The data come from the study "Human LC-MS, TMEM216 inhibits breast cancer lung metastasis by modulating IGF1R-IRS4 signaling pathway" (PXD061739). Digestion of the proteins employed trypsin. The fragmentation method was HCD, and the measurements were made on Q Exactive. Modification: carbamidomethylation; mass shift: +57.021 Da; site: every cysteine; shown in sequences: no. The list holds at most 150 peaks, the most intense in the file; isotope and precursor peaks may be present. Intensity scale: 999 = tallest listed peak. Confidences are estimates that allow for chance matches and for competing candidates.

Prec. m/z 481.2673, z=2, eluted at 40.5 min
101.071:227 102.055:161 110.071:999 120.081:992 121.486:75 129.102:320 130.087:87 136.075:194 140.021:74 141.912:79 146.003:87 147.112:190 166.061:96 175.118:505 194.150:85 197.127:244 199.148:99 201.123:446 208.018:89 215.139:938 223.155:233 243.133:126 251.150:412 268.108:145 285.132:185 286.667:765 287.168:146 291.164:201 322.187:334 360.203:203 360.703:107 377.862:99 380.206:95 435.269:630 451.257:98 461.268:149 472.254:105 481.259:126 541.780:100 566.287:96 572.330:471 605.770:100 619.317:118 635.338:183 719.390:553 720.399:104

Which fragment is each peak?
175.118 y1 +R; 322.187 y2 +F; 435.269 y3 +L; 572.330 y4 +H; 286.667 y4++; 719.390 y5 +F; 360.203 y5++; 243.133 b2 +EL; 102.055 a1; 215.139 a2; 472.254 parent-H2O++; 223.155 internal HL-CO; 251.150 internal HL; 285.132 internal FH; 110.071 imm. H; 120.081 imm. F; 287.168 y4++ iso1; 360.703 y5++ iso1; 720.399 y5 iso1

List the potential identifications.
ELFHLFR (confident)

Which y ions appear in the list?
y1, y2, y3, y4 and y5.